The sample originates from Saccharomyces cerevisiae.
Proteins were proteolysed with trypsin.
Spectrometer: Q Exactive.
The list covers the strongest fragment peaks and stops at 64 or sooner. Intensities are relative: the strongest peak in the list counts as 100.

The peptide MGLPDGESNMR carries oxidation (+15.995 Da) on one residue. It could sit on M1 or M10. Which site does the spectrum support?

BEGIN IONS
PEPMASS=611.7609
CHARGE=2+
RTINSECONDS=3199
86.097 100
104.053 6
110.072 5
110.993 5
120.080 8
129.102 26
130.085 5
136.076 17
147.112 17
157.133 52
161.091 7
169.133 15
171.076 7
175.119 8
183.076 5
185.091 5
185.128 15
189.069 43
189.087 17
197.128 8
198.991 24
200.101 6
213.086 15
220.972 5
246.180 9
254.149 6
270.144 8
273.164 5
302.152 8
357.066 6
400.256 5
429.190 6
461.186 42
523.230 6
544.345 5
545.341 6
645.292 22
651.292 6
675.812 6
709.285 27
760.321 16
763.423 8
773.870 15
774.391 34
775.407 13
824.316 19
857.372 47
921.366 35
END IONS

The site is M10: MGLPDGESNM(ox)R. M10, not M1, is consistent with b2 at 189.069, y8++ at 461.186 and y8 at 921.366.

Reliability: 0.99
Fragment assignments: [(86.097, "immonium L/I"), (857.372, "y8-CH4SO"), (189.069, "b2"), (461.186, "y8++"), (921.366, "y8"), (709.285, "y6"), (645.292, "y6-CH4SO"), (824.316, "y7"), (760.321, "y7-CH4SO"), (302.152, "b3"), (175.119, "y1"), (523.230, "y4"), (429.190, "y8-CH4SO++"), (104.053, "immonium M")]